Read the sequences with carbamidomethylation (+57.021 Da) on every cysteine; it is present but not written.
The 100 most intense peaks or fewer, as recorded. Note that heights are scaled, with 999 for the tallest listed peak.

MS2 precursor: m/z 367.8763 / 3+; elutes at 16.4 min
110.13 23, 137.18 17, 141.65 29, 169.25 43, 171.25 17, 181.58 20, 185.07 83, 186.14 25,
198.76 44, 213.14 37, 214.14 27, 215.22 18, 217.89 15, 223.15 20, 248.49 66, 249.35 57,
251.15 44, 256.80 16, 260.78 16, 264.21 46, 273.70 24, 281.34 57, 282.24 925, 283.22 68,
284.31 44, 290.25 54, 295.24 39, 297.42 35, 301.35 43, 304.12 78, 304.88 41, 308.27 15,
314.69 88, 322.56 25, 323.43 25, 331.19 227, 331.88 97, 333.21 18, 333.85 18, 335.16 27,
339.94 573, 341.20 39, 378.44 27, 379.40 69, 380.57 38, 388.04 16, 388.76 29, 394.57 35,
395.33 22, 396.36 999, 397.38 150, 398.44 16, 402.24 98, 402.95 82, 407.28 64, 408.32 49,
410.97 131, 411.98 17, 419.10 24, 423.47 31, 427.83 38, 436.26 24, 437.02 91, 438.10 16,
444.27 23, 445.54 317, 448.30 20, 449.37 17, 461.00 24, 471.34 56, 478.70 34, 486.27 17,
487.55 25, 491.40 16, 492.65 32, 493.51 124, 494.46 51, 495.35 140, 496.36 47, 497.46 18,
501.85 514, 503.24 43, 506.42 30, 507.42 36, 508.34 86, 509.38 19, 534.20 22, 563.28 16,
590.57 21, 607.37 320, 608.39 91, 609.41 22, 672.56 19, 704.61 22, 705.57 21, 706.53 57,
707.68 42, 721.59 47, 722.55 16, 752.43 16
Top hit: VIHEQVNPR[Label:13C(6)15N(4)] [99%]
Theoretical neutral mass: 1100.5966 Da
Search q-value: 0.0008
From protein: DNA topoisomerase 2-alpha (Top2a, Q01320)
Location: 287-295
Precursor neutral mass: 1100.607 Da
Fragment annotation: immonium H (110.13); y1 or a2 (185.07); b2 (213.14); y2 (282.24); y3 (396.36); y3 isotope (397.38); b7++ (410.97); y7++ (445.54); y4 (495.35); y4 isotope (496.36); y8++ (501.85); b5 (607.37); b5 isotope (608.39); b6 (706.53); y6 (752.43)

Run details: Source organism: Mus musculus. Peptides were generated by digestion with trypsin. MS instrument: LTQ Orbitrap Velos | fragmentation: CID. Low-resolution MS/MS; allow 0.5 m/z on fragment masses.